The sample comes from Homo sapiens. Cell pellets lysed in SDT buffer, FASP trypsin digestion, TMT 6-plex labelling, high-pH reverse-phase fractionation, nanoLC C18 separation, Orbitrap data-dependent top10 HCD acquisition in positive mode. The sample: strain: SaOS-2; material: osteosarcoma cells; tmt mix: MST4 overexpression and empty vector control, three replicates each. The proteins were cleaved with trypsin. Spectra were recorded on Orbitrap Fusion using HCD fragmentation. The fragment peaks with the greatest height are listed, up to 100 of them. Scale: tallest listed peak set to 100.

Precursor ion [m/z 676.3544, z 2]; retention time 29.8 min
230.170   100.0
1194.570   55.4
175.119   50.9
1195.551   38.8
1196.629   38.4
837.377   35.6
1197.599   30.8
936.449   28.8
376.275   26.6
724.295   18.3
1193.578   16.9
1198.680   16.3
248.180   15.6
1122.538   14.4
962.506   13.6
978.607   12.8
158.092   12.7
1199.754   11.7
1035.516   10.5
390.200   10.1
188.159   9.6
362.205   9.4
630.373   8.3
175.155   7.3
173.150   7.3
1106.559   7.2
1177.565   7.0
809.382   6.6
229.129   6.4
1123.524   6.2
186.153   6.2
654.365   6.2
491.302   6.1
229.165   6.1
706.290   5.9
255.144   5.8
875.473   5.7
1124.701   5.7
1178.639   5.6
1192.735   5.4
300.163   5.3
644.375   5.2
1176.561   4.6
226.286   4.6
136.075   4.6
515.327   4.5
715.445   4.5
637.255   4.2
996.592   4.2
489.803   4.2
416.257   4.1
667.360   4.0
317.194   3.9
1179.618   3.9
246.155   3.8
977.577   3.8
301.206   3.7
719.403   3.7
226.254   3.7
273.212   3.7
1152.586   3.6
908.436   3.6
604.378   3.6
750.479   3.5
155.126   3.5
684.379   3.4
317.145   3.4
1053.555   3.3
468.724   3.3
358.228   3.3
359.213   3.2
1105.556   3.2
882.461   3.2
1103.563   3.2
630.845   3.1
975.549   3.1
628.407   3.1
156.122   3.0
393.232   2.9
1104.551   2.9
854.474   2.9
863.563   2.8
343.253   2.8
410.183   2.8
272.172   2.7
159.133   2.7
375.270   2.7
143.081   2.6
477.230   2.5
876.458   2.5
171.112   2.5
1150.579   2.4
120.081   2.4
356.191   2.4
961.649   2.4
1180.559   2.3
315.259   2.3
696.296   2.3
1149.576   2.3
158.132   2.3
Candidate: [TMT6plex]-C[Carbamidomethyl]SC[Carbamidomethyl]SLVVAAR - very high
Modified residues: a TMT 6/10/11-plex tag on the N-terminus, carbamidomethylation on C1 and carbamidomethylation on C3
Calculated mass: 1350.6951 Da
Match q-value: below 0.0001
Protein's organism: Homo sapiens
Observed mass: 1350.694 Da
Fragment matches: {"175.119": "y1", "246.155": "y2", "317.194": "y3", "416.257": "y4", "515.327": "y5", "628.407": "y6", "715.445": "y7", "358.228": "y7++", "875.473": "y8", "962.506": "y9", "390.200": "b1", "477.230": "b2", "637.255": "b3", "724.295": "b4", "837.377": "b5", "936.449": "b6", "1035.516": "b7", "1106.559": "b8", "158.092": "y1-NH3", "229.129": "y2-NH3", "300.163": "y3-NH3", "706.290": "b4-H2O", "362.205": "a1", "696.296": "a4", "809.382": "a5", "230.170": "cleaved tag"}